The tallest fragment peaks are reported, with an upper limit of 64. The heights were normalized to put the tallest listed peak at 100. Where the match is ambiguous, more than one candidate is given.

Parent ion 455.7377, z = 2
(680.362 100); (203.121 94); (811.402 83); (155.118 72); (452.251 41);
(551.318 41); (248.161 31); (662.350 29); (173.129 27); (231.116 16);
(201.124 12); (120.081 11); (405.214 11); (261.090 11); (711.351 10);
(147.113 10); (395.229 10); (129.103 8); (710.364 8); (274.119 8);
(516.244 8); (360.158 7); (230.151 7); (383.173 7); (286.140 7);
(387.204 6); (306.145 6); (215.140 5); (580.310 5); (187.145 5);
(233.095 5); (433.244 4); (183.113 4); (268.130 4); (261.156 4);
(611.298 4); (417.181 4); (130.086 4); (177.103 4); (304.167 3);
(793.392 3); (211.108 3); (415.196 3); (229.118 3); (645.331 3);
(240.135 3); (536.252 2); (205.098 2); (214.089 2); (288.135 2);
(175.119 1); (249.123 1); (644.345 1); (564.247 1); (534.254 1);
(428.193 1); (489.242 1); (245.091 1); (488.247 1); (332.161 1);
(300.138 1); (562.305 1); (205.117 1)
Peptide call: VMEVGFTK [0.99]
Cleavages seen: 7 of 7
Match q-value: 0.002
Protein: Transducin beta-like protein 2 isoform X2 (LOC113498650, A0A7E5W204)
Species: Trichoplusia ni
Fragment matches: imm(F) = 120.081, y1-H2O = 129.103, y1-NH3 = 130.086, y1 = 147.113, int GF-CO = 177.103, int EV-CO = 201.124, a2 = 203.121, int GF = 205.098, int EV-H2O = 211.108, int EV = 229.118, y2-H2O = 230.151, b2 = 231.116, int ME-CO = 233.095, y2 = 248.161, int FT = 249.123, int ME = 261.090, int EVG-H2O = 268.130, int EVG = 286.140, int GFT-H2O = 288.135, int VGF = 304.167, int GFT = 306.145, a3 = 332.161, b3 = 360.158, y3 = 395.229, int VGFT = 405.214, int MEVG = 417.181, y4 = 452.251, b5 = 516.244, y5 = 551.318, y6-H2O = 662.350, y6 = 680.362, y7-H2O = 793.392, y7 = 811.402

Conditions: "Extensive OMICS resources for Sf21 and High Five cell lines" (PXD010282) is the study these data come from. Species listed for the study: Spodoptera frugiperda and Trichoplusia ni. The sample: strain: High Five; material: cells; extract: tryptic peptides, high pH reversed-phase prefractionated; method: MaxQuant Andromeda peak list, HCD FTMS. Digestion protease: trypsin. Fragments with a clear isotope pattern were recalculated as singly charged ions.